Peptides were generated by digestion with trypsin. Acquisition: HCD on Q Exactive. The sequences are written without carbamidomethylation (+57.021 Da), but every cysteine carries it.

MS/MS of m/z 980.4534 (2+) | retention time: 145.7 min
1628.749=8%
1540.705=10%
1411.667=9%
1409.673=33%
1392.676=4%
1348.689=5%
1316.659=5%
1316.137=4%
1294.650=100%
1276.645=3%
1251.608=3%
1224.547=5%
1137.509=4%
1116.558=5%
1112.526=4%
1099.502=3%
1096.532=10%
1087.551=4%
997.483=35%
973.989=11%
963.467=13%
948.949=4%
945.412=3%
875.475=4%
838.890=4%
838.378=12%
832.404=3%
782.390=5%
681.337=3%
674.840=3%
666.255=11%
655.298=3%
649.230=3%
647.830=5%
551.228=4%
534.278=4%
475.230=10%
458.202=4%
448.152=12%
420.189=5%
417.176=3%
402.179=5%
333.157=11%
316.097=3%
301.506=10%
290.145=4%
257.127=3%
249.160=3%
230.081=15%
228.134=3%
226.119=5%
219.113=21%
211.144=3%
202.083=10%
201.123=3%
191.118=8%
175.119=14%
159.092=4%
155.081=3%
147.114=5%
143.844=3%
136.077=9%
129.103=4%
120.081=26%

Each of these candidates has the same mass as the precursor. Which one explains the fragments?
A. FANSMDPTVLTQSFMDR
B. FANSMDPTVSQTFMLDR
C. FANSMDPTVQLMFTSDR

Candidate B. Counting the matched b and y ions gives 14 for A, 16 for B and 13 for C.

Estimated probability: 0.99
Fragment annotation:
* 175.119 = y1
* 290.145 = y2
* 534.278 = y4
* 681.337 = y5
* 782.390 = y6
* 997.483 = y8
* 1096.532 = y9
* 1294.650 = y11
* 647.830 = y11 2+
* 1409.673 = y12
* 1540.705 = y13
* 219.113 = b2
* 333.157 = b3
* 420.189 = b4
* 551.228 = b5
* 666.255 = b6
* 1276.645 = y11-H2O
* 402.179 = b4-H2O
* 649.230 = b6-NH3
* 945.412 = b9-H2O
* 191.118 = a2
* 201.123 = int(TV)
* 202.083 = int(NS)
* 448.152 = int(NSMD)
* 120.081 = F immonium